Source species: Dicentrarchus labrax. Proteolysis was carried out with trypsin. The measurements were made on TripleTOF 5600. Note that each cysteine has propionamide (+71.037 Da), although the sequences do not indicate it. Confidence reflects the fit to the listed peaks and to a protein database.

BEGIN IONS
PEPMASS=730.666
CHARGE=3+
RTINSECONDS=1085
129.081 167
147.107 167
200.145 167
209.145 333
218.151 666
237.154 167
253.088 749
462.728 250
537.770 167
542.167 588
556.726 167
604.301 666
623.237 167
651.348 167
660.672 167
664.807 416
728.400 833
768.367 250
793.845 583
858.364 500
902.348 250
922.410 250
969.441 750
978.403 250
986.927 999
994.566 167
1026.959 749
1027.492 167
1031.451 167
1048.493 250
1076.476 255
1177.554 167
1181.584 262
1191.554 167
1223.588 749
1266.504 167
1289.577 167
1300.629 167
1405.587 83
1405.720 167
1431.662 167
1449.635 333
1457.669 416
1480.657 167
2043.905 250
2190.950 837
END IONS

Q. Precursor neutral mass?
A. It comes to 2188.976 Da, via (m/z − 1.00728) × 3.

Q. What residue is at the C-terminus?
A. K, lysine.

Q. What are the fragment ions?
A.
218.151  y2 +AK
604.301  y5 +EQE
768.367  y12^2
969.441  y15^2 +CDL
1026.959  y16^2 +D
542.167  b4
462.728  b7^2 +LLR
664.807  b10^2 +EQF
1457.669  b11 +E
793.845  b12^2 +E
858.364  b13^2 +E
922.410  b14^2 +Q
986.927  b15^2 +E
2043.905  b16 +A
978.403  b15-NH3^2

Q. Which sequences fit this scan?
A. HDCDLLREQFEEEQEAK
Confidence in the match: 99%
Not ruled out: none close